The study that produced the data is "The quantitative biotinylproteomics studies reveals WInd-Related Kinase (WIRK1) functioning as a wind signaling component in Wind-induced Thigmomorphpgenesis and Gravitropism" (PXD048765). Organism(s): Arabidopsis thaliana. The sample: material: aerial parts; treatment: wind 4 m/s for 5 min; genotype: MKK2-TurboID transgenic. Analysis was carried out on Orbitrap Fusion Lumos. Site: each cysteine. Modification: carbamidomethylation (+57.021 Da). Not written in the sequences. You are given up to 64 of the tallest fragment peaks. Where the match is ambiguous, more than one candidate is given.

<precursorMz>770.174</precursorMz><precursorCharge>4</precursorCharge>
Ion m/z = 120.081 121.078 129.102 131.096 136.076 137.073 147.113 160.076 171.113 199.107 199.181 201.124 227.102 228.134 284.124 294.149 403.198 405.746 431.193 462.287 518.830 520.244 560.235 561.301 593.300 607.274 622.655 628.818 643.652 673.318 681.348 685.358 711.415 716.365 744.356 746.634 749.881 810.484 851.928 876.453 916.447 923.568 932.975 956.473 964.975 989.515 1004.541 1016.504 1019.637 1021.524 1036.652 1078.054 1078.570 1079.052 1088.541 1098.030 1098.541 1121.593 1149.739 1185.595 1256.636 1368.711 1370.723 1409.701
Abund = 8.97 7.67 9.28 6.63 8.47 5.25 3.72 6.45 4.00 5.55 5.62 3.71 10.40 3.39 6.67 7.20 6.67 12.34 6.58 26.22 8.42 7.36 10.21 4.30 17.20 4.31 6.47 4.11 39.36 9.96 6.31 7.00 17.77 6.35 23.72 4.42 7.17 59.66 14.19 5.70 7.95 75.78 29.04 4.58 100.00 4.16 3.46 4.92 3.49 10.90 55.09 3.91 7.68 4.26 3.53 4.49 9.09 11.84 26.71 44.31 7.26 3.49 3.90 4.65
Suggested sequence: KGALNVGAVLILPEGFELAPPDRISPEM[+15.9949]K
Est. probability: 99%
Calculated monoisotopic mass: 3076.6631 Da
Explained intensity: 84%
Order taken from the database: K1-A8, G15-F16, P21-D22, R23-I24, P26-E27
Explained peaks: 120.081 = b3-H2O++; 129.102 = y1-H2O; 147.113 = y1; 171.113 = internal AV; 199.107 = internal PE-CO; 201.124 = internal IS; 227.102 = internal PE; 228.134 = internal LN; 284.124 = internal PEG; 294.149 = y2; 405.746 = b9++; 431.193 = internal PEGF; 462.287 = b10++; 518.830 = b11++; 520.244 = y4; 560.235 = internal PEGFE; 561.301 = y10-CH4SO++; 593.300 = y10++; 607.274 = y5; 628.818 = y11++; 643.652 = y17+++; 673.318 = internal PEGFEL; 681.348 = y18+++; 685.358 = y12++; 711.415 = b8; 749.881 = y13++; 810.484 = b9; 851.928 = y15++; 876.453 = y7; 916.447 = y16++; 923.568 = b10; 932.975 = y17-CH4SO++; 964.975 = y17++; 989.515 = y18-CH4SO++; 1021.524 = y18++; 1036.652 = b11; 1078.054 = y19++; 1078.570 = y19++ M+1; 1088.541 = y9; 1121.593 = y10-CH4SO; 1149.739 = b12; 1185.595 = y10; 1256.636 = y11